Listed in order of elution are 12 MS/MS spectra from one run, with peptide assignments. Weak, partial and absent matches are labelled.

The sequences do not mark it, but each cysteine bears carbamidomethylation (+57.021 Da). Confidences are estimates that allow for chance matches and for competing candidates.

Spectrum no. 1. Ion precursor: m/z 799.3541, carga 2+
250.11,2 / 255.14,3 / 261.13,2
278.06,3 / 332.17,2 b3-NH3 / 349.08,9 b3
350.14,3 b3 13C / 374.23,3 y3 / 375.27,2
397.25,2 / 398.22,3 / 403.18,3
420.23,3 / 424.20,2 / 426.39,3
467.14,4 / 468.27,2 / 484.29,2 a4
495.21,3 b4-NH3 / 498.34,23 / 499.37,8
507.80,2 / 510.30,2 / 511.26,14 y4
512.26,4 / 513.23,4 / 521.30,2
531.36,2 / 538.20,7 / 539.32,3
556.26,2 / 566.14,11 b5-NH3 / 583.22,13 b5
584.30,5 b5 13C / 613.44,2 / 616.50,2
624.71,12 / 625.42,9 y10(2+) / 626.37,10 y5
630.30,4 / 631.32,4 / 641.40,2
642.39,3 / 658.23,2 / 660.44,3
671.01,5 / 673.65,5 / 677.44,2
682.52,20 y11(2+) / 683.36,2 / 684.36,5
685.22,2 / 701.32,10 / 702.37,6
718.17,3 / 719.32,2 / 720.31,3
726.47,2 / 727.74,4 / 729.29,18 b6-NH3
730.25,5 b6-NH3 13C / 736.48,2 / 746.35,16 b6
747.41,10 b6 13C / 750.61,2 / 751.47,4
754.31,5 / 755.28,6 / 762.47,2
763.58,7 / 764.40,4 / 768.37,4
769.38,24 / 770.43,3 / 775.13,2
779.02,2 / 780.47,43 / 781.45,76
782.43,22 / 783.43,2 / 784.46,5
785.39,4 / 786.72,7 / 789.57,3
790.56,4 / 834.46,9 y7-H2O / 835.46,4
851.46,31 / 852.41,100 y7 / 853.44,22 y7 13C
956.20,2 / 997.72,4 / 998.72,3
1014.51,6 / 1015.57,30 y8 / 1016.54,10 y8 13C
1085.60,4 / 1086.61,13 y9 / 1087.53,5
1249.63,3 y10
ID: AYNYAYPEN[Deamidated]HAQR, strong, 95%
PTMs: deamidation on N9
Residues the ladder does not order: A1-Y2, P7-E8, A11-R13

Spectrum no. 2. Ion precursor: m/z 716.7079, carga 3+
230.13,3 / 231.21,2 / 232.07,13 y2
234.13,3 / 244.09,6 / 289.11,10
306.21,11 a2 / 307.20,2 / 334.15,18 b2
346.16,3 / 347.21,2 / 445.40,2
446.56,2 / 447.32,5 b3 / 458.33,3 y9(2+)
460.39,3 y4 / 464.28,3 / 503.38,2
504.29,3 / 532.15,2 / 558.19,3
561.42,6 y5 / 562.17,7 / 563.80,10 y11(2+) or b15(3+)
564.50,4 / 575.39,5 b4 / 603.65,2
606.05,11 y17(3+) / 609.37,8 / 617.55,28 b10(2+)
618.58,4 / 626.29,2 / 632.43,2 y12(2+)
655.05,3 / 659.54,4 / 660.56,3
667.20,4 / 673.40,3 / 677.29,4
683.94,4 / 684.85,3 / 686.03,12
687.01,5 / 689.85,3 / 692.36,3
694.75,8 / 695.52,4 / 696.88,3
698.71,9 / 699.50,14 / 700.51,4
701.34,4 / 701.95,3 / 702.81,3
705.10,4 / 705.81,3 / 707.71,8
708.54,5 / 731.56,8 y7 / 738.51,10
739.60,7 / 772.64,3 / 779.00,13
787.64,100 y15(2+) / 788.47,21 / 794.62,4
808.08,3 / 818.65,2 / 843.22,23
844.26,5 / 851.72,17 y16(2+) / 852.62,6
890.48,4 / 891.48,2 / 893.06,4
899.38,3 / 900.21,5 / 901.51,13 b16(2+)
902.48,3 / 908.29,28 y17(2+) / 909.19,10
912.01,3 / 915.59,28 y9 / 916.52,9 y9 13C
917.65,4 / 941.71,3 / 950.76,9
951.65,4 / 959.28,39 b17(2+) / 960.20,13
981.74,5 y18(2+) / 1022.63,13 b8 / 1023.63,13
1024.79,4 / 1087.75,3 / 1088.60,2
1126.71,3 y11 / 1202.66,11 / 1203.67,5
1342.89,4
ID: WFIQPGRHPNPSGLTLN[Deamidated]GR, very strong, 99%
PTMs: deamidation on N17
Residues the ladder does not order: P5-R7, P9-N10, P11-S12, G13-L14, G18-R19

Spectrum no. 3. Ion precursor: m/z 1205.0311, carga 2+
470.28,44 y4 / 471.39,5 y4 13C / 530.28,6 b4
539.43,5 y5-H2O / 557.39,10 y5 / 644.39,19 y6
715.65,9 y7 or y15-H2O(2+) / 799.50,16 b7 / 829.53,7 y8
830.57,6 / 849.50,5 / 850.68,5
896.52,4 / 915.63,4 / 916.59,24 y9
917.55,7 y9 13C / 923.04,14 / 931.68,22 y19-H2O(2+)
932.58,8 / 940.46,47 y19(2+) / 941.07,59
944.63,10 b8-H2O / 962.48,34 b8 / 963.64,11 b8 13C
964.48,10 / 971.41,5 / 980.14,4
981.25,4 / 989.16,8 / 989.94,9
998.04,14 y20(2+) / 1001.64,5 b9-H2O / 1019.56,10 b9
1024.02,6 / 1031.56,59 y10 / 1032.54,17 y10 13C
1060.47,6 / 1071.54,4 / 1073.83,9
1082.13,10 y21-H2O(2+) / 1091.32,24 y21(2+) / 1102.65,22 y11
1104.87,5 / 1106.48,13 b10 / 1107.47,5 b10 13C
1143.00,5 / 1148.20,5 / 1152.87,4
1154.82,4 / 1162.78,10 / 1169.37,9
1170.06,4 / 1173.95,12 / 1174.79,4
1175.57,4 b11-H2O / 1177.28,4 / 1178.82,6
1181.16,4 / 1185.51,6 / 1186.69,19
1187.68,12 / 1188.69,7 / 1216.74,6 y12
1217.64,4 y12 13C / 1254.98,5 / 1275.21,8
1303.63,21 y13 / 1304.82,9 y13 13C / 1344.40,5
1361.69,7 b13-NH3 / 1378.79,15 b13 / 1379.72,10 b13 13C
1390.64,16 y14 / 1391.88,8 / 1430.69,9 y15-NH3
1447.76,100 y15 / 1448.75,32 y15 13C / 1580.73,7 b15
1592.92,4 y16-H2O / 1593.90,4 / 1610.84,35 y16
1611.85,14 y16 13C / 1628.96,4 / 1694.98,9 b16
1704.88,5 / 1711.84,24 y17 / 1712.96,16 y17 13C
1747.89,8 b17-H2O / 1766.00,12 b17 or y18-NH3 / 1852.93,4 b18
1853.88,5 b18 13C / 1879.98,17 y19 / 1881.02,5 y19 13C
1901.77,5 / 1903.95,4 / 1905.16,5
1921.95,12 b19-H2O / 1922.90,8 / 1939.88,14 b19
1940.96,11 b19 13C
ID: DLWDPATYGSSNAN[Deamidated]SNASSPPTR, strong, 90%; else DLWDPATYGSSNANSN[Deamidated]ASSPPTR, very weak, 10%
Too few site-determining ions to place the modification firmly.
PTMs: deamidation on N14
Residues the ladder does not order: D1-L2, P5-A6, P20-R23

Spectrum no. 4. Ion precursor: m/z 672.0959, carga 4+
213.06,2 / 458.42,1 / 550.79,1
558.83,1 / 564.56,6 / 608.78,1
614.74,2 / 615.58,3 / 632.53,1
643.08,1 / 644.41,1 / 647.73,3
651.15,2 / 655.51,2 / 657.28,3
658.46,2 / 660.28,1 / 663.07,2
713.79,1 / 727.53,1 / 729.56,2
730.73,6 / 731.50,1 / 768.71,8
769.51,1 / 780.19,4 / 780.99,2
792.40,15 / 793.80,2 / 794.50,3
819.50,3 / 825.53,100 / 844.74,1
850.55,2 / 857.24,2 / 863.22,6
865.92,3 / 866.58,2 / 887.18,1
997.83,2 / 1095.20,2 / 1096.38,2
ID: no confident match

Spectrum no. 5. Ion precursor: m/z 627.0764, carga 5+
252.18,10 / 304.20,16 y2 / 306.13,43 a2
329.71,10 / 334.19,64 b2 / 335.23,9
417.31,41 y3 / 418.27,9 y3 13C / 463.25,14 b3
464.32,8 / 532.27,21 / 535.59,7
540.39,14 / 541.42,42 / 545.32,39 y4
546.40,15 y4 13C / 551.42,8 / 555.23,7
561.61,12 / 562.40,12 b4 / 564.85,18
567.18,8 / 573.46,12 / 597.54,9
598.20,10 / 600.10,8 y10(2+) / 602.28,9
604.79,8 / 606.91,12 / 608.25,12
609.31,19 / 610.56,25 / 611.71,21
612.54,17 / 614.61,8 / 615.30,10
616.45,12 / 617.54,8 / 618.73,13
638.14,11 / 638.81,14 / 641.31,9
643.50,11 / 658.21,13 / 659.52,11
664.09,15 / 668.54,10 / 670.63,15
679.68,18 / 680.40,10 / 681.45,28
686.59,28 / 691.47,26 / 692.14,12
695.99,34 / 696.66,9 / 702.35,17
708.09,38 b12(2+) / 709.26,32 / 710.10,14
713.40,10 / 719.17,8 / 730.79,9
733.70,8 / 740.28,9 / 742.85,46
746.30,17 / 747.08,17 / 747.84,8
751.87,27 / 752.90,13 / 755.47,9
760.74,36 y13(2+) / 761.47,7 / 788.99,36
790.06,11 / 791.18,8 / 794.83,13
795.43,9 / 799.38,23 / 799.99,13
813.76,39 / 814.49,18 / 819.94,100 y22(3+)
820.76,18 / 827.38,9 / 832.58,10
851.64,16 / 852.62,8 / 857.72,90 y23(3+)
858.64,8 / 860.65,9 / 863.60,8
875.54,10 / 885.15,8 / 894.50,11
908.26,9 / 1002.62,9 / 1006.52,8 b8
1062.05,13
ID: FWEVISDEHGVDPTGTYQGDSDLQLER and a calcium ion in place of two protons (+37.947 Da), position not fixed by the fragments, strong, 90%

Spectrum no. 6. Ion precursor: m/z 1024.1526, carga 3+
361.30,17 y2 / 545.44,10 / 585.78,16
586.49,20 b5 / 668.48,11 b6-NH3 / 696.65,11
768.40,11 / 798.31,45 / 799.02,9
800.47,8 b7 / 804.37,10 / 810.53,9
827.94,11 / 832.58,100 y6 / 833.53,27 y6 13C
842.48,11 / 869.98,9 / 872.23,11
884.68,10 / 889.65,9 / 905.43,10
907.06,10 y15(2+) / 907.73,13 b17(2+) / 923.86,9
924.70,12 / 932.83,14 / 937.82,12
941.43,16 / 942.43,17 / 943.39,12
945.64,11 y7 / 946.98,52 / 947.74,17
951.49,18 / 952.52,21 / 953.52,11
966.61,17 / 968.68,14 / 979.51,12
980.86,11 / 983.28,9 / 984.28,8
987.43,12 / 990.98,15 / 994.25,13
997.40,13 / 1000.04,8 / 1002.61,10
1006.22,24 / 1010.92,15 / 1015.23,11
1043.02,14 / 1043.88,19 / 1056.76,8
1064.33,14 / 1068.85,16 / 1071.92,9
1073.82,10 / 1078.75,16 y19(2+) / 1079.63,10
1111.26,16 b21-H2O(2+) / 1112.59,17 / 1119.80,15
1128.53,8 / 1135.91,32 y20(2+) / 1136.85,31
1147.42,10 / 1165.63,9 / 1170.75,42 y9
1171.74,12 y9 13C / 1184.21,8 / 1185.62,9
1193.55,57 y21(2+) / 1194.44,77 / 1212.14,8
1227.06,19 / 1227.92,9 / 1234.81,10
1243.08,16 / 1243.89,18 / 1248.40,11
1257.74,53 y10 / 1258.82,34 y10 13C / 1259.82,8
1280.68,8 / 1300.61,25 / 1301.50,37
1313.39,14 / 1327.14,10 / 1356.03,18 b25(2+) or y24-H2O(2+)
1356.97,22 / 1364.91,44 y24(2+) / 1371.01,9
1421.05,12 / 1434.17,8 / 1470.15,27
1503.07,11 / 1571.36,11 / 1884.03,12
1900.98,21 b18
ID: LTQQDVDN[Deamidated]ASGQAHSFISPQLPQMDWR, weak, 50%; else LTQQDVDNASGQ[Deamidated]AHSFISPQLPQMDWR, weak, 40%
Too few site-determining ions to place the modification firmly.

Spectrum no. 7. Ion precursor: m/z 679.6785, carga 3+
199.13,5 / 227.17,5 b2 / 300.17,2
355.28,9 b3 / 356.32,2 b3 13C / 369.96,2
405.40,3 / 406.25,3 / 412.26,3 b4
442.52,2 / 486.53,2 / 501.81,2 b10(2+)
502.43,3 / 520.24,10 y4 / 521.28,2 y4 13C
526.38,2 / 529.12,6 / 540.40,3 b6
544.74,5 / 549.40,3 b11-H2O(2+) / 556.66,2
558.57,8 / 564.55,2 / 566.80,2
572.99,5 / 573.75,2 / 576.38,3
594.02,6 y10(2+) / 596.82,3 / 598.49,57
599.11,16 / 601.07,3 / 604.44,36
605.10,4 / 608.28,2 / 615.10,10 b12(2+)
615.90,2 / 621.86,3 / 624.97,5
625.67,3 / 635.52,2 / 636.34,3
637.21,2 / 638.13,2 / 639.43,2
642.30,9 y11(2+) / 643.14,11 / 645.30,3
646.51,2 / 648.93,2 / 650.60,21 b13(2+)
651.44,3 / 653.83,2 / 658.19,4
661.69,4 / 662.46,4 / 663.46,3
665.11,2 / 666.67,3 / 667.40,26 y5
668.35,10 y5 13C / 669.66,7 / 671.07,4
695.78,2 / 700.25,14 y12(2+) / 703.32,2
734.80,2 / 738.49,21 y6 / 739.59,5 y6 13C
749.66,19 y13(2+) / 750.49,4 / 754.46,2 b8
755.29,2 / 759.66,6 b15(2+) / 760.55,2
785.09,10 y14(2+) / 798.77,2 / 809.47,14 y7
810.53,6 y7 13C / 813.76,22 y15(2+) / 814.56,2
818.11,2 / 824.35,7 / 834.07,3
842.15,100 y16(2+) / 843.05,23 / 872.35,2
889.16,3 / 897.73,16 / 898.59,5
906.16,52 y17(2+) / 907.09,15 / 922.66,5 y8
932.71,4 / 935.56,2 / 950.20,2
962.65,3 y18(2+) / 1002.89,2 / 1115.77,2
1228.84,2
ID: LLQGGAVDPELLAAFNCAR, carrying a sodium ion in place of a proton (+21.982 Da) at an undetermined site, strong, 90%

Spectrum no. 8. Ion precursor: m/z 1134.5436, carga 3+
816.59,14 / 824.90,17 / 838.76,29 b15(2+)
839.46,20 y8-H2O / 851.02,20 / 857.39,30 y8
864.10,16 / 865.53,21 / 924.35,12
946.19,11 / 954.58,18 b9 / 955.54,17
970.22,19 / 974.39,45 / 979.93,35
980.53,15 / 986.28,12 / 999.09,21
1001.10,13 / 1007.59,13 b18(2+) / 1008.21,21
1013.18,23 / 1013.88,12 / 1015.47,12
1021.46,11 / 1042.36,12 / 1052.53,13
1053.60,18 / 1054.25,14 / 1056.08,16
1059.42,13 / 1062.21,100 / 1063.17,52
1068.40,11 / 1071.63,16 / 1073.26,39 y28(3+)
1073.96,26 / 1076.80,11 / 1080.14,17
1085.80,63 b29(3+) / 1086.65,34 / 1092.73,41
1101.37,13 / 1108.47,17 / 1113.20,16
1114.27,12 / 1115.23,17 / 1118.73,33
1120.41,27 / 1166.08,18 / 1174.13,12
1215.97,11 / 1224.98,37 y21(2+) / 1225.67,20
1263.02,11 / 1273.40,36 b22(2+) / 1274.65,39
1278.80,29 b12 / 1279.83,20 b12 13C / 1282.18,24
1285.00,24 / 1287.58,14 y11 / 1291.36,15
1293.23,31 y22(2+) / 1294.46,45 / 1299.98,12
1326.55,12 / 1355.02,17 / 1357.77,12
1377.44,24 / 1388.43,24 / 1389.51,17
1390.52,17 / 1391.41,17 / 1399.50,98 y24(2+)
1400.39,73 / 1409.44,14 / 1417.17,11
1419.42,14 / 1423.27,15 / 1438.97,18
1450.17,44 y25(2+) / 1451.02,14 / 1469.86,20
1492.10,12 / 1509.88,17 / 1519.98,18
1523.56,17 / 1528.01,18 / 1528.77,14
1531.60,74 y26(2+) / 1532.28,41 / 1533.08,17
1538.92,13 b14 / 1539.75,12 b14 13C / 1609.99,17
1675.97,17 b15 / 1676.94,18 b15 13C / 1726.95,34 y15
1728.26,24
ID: ALGVYTPDHPQVPYHPLQTWMLGETTVEAE with a sodium ion in place of a proton (+21.982 Da); the site is not settled, strong, 90%

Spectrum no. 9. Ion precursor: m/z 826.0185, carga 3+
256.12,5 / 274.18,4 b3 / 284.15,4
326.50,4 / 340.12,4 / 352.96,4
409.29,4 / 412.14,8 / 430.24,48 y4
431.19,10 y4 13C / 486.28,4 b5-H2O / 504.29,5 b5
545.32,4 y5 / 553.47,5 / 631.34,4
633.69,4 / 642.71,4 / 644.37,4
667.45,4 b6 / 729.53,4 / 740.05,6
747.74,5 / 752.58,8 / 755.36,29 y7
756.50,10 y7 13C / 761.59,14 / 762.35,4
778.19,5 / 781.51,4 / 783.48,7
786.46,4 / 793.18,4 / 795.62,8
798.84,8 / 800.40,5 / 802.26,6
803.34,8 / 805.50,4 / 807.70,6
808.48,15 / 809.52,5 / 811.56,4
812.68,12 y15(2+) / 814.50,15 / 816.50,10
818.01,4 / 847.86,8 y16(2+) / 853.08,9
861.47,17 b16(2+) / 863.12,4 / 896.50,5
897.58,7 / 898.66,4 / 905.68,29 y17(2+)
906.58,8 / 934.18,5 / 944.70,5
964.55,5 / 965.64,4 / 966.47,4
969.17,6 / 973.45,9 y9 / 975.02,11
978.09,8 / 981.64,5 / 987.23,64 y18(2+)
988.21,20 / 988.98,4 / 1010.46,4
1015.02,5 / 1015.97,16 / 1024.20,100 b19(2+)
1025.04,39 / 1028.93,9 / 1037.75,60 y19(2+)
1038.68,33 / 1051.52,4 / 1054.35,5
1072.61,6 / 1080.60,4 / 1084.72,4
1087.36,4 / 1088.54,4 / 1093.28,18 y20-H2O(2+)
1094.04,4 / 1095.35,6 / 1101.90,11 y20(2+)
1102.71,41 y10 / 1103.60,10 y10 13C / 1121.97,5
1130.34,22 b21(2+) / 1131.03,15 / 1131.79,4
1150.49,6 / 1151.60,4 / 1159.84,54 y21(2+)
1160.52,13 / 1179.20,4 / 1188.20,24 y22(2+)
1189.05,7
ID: TGDETYDAALAEVESMPIDPDAK and a calcium ion in place of two protons (+37.947 Da), position not fixed by the fragments, strong, 90%

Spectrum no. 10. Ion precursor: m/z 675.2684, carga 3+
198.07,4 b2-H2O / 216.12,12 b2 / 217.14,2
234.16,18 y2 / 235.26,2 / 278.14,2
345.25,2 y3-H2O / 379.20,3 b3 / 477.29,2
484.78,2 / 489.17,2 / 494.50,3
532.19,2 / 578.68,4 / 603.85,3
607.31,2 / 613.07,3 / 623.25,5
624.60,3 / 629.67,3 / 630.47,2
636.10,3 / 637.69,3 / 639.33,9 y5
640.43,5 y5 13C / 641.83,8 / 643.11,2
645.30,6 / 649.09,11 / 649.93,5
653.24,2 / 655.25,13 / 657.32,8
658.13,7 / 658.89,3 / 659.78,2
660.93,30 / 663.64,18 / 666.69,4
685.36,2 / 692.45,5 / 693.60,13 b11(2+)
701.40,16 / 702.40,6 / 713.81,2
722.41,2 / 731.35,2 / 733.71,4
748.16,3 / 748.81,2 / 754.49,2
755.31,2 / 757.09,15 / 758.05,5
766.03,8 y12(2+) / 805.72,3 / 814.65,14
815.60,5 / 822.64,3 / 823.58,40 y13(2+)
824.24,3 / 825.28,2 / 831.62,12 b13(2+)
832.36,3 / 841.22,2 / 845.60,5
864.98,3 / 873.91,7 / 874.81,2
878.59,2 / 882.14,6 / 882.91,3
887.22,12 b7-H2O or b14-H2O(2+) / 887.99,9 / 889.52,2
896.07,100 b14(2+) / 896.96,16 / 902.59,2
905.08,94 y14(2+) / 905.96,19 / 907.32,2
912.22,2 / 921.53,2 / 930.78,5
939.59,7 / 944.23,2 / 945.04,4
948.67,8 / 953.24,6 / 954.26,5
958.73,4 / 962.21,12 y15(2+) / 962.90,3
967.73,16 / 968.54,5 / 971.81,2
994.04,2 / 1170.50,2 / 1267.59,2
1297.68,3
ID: TNYDEPFFFADFEESK with a calcium ion in place of two protons (+37.947 Da) (unlocalised), strong, 90%

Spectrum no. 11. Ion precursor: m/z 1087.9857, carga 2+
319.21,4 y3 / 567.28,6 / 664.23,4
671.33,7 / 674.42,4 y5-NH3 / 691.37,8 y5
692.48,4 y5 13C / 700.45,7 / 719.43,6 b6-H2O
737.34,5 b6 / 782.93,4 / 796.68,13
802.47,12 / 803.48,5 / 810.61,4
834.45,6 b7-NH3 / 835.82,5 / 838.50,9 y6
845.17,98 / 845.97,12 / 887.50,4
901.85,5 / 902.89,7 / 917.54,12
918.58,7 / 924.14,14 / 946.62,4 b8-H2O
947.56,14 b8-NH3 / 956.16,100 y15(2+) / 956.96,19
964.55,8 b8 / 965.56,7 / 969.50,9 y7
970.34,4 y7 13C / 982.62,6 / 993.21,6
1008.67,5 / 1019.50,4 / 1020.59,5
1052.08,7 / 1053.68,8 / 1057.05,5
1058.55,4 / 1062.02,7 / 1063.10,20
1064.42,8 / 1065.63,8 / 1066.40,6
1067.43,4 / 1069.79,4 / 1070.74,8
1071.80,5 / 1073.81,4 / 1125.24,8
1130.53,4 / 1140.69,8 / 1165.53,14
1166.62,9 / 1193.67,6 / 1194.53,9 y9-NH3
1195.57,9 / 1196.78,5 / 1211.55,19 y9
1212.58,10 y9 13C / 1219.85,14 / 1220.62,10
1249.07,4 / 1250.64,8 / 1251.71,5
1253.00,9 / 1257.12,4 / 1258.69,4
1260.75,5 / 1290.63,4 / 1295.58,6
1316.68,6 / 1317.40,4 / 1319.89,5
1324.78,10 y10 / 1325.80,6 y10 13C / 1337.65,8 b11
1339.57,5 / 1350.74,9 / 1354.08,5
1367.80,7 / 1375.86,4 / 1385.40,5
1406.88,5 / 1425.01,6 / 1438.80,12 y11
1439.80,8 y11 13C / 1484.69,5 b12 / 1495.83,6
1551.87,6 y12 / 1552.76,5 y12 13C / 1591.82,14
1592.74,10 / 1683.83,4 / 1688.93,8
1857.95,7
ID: YTPMMLNIQNMM[Oxidation]WWN[Deamidated]GK, strong, 90%
PTMs: oxidation on M12 and deamidation on N15
Residues the ladder does not order: Y1-T2, P3-M5, Q9-N10, N15-K17

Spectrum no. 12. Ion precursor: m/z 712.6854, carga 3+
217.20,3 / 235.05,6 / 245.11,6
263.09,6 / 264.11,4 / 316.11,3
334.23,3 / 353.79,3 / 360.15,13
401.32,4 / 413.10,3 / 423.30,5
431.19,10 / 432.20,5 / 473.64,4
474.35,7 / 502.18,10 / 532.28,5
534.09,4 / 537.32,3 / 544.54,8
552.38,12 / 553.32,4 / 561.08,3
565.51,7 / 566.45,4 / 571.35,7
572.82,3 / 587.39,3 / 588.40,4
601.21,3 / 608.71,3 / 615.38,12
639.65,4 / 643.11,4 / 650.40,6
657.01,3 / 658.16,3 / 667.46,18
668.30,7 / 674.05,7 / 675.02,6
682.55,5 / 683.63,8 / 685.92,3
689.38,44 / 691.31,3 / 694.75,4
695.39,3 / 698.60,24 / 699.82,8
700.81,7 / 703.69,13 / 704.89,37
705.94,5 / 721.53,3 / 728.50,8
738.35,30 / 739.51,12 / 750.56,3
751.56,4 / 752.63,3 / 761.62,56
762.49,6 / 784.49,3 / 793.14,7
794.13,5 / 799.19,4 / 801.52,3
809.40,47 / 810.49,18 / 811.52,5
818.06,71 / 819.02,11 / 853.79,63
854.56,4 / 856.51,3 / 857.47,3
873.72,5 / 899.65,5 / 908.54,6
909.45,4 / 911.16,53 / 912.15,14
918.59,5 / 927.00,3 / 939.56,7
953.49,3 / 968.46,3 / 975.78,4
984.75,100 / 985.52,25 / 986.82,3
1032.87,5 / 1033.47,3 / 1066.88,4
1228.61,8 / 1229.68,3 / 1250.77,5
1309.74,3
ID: unidentified

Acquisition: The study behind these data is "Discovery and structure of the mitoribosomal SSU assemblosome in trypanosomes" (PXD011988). Sample species: Trypanosoma brucei brucei TREU927. Recorded for this sample: strain: TREU927; material: affinity-purified mitoribosomal small subunit assembly intermediate. The proteins were cleaved with trypsin. Recorded on LTQ Orbitrap Elite. Low-resolution MS/MS; allow 0.5 m/z on fragment masses.